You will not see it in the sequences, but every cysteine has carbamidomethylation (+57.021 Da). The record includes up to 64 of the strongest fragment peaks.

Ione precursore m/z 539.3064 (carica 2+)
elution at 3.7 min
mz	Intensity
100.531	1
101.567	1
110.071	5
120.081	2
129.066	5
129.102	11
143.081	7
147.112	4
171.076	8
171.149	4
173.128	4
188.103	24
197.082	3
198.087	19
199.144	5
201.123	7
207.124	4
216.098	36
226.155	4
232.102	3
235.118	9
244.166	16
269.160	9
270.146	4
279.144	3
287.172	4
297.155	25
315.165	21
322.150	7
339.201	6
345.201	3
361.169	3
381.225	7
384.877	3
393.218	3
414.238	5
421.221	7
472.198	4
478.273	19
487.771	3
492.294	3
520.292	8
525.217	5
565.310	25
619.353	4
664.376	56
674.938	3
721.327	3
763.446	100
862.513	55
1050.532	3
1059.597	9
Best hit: NTVVVSPHPK
ID confidence: 99%
Runners-up: -
Molecular formula: C48H80N14O14
Mass error: +0.4 ppm
Bond coverage: 8 of 9
Assignments: 147.112 = y1, 244.166 = y2, 381.225 = y3, 478.273 = y4, 565.310 = y5, 664.376 = y6, 763.446 = y7, 862.513 = y8, 216.098 = b2, 315.165 = b3, 414.238 = b4, 129.102 = y1-H2O, 226.155 = y2-H2O, 198.087 = b2-H2O, 297.155 = b3-H2O, 188.103 = a2, 287.172 = a3, 171.149 = internal VV-CO, 173.128 = internal TV-CO, 199.144 = internal VV, 201.123 = internal TV, 207.124 = internal PH-CO, 235.118 = internal PH, 322.150 = internal SPH, 421.221 = internal VSPH, 110.071 = immonium H

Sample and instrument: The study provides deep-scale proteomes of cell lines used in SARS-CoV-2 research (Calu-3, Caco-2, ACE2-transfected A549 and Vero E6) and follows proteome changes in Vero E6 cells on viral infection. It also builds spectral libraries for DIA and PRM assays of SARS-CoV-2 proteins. The enzyme used for digestion was trypsin. MS/MS acquired on Orbitrap Fusion Lumos.